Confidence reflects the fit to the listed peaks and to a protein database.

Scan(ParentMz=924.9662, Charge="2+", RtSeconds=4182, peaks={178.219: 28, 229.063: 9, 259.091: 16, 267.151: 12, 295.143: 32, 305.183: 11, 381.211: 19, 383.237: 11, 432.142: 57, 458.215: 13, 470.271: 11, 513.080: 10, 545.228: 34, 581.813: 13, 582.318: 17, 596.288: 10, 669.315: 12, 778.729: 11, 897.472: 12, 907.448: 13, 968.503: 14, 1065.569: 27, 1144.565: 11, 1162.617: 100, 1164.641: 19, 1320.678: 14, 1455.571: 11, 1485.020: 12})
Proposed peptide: FFYAGTPPAGLAADSHVK - 0.99
Modifications: none
Formula: C87H125N21O24
Calculated mass: 1847.9206 Da
Intensity explained: 51%
Bonds covered: 9 of 17
Measured neutral mass: 1847.918 Da
Order not shown by the fragments: G5-T6, G10-D14, H16-K18
Peak identities: 267.151 (a2), 295.143 (b2), 383.237 (y3), 458.215 (b3), 470.271 (y4), 581.813 (y12²⁺), 582.318 (y12²⁺+i), 669.315 (b6-H2O), 897.472 (y9), 968.503 (y10), 1065.569 (y11), 1162.617 (y12), 1320.678 (y14)

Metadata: The sample was obtained from Homo sapiens. Sample details: material: retinal pigment epithelium, organelle-enriched fraction; clinical group: early AMD (Minnesota Grading System stage 2). Cleaved with trypsin. Source instrument: Orbitrap Fusion Lumos.